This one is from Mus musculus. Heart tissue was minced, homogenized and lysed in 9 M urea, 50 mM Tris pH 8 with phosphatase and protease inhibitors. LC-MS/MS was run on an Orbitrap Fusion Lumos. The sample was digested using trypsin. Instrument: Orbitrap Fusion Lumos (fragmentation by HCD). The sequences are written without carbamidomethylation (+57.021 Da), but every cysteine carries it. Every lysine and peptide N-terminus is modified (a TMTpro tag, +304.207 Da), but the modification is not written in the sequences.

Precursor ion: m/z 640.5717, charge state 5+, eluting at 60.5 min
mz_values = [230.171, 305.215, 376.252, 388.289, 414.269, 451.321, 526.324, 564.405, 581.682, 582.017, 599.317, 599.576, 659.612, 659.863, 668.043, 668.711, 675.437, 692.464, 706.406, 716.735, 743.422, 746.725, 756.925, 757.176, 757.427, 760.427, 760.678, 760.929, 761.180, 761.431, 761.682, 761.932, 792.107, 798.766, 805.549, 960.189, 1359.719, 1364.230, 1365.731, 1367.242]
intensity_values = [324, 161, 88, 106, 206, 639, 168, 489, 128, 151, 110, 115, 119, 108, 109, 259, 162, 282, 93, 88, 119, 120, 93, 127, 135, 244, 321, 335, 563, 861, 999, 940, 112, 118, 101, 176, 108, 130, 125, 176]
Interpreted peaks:
mz,ion
451.32,y1 +K
564.41,y2 +L
692.46,y3 +Q
805.55,y4 +I
716.74,y12^3
376.25,b1 +A
526.32,b4^2 +QKD
668.04,b9^3
798.77,b12^3 +IQE[+21.9819]
675.44,y3-17
305.22,cleaved tag
Proposed sequence: AQKDEEKMEIQEIQLK with a sodium ion in place of a proton (+21.982 Da) (unlocalised) - toss-up, 40%
Precursor neutral mass: 3197.822 Da